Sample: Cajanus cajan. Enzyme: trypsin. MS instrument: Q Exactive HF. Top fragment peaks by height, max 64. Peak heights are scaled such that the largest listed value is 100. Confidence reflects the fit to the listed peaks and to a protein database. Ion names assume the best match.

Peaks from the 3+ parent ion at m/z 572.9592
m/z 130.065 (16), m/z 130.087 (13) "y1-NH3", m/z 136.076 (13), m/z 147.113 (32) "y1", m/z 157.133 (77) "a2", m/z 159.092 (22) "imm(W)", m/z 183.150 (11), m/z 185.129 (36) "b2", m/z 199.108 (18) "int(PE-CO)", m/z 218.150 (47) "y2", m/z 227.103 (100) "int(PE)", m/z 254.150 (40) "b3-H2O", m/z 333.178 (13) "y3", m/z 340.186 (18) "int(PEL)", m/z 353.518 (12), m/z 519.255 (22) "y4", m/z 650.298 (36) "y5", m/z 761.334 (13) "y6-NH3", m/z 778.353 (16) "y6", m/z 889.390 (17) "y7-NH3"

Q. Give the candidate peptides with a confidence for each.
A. ALSVPELTQQMWDAK [99%]

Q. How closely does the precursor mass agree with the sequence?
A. That is an error of +0.3 ppm, since the calculated m/z is 572.9590.

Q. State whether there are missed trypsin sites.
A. Count: 0.

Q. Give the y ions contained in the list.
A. y1, y2, y3, y4, y5 and y6.